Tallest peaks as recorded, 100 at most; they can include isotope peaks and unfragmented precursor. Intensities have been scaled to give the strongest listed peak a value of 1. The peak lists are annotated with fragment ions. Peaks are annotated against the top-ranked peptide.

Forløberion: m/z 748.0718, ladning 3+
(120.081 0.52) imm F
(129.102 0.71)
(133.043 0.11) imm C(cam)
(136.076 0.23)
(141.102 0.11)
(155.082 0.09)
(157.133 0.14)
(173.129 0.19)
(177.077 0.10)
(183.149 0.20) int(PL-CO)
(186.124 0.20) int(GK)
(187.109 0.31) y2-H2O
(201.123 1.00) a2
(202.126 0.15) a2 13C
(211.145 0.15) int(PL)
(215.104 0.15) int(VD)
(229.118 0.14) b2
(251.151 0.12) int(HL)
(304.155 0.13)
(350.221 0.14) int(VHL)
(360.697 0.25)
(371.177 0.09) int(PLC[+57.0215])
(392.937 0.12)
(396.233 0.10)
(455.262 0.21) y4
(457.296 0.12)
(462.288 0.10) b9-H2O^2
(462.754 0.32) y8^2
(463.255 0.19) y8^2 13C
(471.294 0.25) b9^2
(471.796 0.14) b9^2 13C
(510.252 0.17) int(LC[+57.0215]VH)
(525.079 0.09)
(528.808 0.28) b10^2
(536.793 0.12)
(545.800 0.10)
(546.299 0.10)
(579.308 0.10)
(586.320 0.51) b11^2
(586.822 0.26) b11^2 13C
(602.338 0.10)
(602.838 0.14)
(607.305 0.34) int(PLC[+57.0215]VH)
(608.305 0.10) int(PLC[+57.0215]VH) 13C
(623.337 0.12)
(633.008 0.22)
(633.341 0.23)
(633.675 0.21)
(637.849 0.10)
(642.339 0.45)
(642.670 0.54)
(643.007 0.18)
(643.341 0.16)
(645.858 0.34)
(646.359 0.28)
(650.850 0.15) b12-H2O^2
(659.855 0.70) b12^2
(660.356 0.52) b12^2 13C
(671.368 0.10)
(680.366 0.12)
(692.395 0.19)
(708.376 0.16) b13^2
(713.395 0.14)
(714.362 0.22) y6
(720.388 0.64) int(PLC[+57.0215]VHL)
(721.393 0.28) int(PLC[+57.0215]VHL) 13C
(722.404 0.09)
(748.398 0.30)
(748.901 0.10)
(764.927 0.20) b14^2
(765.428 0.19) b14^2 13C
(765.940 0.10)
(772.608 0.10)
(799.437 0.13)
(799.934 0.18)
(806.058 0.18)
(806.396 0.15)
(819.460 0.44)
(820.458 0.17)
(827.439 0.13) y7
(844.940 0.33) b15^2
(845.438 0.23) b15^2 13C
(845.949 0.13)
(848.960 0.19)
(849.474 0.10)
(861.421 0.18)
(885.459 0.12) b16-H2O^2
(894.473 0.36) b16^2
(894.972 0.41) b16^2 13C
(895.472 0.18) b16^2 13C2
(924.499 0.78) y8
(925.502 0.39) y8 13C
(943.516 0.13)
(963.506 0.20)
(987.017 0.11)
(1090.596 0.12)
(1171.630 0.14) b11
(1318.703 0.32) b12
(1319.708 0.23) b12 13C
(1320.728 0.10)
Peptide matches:
* DLGKKKATVDDFPLC[+57.0215]VHLVS [fairly confident, 90%]
Modified residues: carbamidomethylation on C15
Chemical formula: C100H164N26O30S
Precursor error: +4.8 ppm
Intensity explained: 57%
Cleavages seen: 9 of 19
Organism: Trichoplusia ni
Order not fixed by the main ion series: D1-L2, G3-V9, H17-S20

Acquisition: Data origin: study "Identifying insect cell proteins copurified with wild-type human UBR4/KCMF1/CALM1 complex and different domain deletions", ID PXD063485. In terms of species, the sample is from Trichoplusia ni. Conditions of this sample: strain: High Five cells; material: purified recombinant human UBR4/KCMF1/CALM1 complex with copurified insect proteins; extract: HisTrap affinity and size-exclusion purification. The digest was prepared with Asp-N. Acquired on Orbitrap Exploris 480 with HCD.